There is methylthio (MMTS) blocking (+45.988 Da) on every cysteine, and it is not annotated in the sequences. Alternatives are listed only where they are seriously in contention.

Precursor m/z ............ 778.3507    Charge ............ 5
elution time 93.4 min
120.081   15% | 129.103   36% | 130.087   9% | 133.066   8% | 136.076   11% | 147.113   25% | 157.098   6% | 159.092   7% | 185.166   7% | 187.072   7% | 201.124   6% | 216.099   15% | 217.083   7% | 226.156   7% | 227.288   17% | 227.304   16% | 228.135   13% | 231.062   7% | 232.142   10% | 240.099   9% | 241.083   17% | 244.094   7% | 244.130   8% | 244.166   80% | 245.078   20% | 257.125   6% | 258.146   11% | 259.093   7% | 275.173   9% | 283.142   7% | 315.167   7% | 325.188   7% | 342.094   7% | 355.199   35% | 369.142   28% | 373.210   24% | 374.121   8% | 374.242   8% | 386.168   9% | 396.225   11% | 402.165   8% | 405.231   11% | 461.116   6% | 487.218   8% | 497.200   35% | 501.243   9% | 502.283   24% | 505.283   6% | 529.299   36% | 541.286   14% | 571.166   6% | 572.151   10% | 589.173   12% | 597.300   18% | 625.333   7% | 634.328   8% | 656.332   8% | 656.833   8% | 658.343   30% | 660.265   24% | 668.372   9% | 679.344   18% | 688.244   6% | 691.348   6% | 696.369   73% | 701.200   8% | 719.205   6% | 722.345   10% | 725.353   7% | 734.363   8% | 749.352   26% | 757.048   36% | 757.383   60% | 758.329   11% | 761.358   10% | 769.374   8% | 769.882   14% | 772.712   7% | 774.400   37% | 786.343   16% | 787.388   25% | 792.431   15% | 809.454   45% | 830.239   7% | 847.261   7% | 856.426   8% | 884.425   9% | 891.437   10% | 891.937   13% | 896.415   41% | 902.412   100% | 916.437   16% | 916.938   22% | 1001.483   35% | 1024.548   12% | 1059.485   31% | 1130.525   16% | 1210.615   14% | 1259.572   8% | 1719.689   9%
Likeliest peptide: APNLSNVISQGETSSAATAAAVQDDDDEEVDEEGVEPK, probability 0.90
Molecular formula: C158H251N43O71
Monoisotopic mass: 3886.7352 Da
Precursor error: -4.6 ppm
Bond coverage: 18 of 37
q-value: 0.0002
Measured neutral mass: 3886.717 Da
Residues whose order the peaks leave open: A1-N3, S5-N6, S9-Q10, G11-E12, T13-Q23, G34-V35
Interpreted peaks: y1-H2O at 129.103, y1-NH3 at 130.087, y1 at 147.113, y2-H2O at 226.156, int AAT at 244.130, y2 at 244.166, b3 at 283.142, int NLS at 315.167, int PNL at 325.188, y3-H2O at 355.199, y3 at 373.210, int DEE at 374.121, b4 at 396.225, int SQGE at 402.165, int DDDD at 461.116, y9²⁺ at 501.243, y5 at 529.299, b6 at 597.300, int PNLSNV at 625.333, y6 at 658.343, a7 at 668.372, b7-NH3 at 679.344, b7 at 696.369, y7-H2O at 769.374, y7 at 787.388, b8-NH3 at 792.431, b8 at 809.454, y8 at 902.412, y9 at 1001.483, b10 at 1024.548, y10 at 1130.525, b12 at 1210.615, y11 at 1259.572, y15 at 1719.689

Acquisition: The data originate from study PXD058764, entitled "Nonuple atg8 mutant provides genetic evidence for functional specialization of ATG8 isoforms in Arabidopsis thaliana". Sample from Arabidopsis thaliana. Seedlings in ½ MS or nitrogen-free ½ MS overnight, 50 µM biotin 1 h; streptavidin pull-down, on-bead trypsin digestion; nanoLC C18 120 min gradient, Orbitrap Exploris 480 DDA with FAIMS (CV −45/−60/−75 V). Recorded for this sample: strain: Col-0; material: seedlings, 7-day-old; extract: streptavidin pull-down of biotinylated proteins, on-bead trypsin digest. Peptides were produced with trypsin as the protease. MS2 spectra: HCD, acquired on Orbitrap Exploris 480.